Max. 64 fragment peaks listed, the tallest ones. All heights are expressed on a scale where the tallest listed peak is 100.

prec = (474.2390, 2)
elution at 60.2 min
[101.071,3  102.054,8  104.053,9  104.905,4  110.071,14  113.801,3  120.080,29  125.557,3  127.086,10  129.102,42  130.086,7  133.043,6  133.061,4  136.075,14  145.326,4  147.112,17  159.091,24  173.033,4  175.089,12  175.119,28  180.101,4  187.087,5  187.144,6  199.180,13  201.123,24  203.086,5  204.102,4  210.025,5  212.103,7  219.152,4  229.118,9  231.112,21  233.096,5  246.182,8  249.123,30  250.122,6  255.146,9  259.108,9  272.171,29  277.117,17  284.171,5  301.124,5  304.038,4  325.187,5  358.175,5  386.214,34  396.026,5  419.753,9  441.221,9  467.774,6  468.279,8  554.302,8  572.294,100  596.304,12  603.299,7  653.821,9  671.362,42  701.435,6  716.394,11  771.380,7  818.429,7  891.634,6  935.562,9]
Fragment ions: 175.119: y1, 272.171: y2, 386.214: y3, 572.294: y4, 671.362: y5, 818.429: y6, 277.117: b2, 255.146: y2-NH3, 259.108: b2-H2O, 358.175: b3-H2O, 102.054: a1, 249.123: a2, 212.103: internal NP, 120.080: Imm-F, 159.091: Imm-W
Sequences that fit:
* EFVWNPR | high
PTMs: none
Chemical formula: C45H62N12O11
Monoisotopic mass: 946.4661 Da
Precursor error: -2.8 ppm
Share of listed intensity explained: 48%
Bond coverage: 6 of 6
Neutral mass: 946.463 Da

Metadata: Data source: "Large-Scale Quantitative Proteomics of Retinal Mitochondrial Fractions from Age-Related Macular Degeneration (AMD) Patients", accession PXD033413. Biological source: Homo sapiens. Recorded for this sample: material: retinal pigment epithelium, organelle-enriched fraction; clinical group: no AMD (Minnesota Grading System stage 1). Proteolysis: trypsin. For these measurements the instrument was Orbitrap Fusion Lumos.